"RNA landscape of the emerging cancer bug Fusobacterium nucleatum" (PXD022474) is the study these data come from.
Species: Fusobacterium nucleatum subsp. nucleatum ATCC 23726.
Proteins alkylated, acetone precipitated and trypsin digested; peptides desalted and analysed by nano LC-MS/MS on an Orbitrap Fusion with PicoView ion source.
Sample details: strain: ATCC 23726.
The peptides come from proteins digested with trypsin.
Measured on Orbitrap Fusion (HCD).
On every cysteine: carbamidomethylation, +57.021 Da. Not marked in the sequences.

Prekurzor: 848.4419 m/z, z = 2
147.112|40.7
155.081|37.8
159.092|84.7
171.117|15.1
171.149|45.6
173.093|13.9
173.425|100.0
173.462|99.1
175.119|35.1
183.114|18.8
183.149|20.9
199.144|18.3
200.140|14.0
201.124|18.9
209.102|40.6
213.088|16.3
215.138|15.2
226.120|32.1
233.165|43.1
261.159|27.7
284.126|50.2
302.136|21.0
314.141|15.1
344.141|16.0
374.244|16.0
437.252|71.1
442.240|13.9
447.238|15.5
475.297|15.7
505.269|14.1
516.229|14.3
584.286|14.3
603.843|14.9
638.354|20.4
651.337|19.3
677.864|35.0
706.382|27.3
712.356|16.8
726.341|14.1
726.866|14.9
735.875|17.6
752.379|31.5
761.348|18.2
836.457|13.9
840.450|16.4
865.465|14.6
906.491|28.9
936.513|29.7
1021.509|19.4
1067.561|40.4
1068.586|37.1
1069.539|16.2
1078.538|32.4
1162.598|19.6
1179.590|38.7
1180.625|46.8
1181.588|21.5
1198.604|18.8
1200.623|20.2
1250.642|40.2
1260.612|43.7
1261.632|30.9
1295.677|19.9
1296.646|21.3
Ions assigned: b3-H2O = 284.126, y1 = 147.112, y9 = 1067.561, b2-H2O = 155.081, y6 = 752.379, b3 = 302.136, y5 = 638.354, y11 = 1295.677, b7-H2O = 712.356, y3 = 374.244, y4 = 475.297, y7 = 865.465, b5 = 516.229, b2 = 173.093
Sequence: ATEVDITTLNYTNLK
Probability: 99%
Calculated monoisotopic mass: 1694.8727 Da
Precursor error: -2.0 ppm
Explained intensity: 19%
Backbone bonds with an ion: 11 of 14
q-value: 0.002
Protein match: Cobalt-precorrin-5B C(1)-methyltransferase (cbiD, Q8REW8)
Position in protein: 33-47